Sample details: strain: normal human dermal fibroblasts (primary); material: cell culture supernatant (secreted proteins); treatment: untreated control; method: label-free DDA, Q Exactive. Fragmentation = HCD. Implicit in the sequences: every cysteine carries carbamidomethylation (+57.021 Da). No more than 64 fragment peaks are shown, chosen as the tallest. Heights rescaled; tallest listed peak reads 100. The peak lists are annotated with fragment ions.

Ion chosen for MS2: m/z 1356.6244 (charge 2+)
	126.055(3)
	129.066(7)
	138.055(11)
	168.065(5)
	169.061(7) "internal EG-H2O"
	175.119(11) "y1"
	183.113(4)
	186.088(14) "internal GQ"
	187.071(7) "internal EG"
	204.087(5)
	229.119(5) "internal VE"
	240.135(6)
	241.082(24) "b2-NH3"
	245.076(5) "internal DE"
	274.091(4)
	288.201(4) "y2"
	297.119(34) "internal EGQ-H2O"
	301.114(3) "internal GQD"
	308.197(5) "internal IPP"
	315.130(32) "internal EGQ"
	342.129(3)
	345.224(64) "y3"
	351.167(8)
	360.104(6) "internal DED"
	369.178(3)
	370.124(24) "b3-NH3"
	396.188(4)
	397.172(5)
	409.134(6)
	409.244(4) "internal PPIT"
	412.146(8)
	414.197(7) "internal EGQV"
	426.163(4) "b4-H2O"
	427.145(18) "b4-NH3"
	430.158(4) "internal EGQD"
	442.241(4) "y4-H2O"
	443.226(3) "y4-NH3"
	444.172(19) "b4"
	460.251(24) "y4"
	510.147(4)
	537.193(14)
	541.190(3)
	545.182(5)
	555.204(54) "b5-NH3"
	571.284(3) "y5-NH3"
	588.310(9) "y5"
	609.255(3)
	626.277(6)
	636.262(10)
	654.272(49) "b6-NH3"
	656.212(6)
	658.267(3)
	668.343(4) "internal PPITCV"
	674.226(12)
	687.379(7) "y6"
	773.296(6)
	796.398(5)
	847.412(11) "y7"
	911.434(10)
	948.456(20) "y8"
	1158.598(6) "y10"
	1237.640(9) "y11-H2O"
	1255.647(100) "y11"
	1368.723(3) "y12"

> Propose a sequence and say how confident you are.
QEEGQVEGQDEDIPPITCVQN(+0.98)GLR
Estimated probability: 99%
Alternatives: none

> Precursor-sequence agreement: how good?
The theoretical m/z is 1356.6245, which gives an error of -0.1 ppm.

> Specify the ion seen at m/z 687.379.
m/z 687.379 is y6: the last 6 residues (VQNGLR), charge 1+.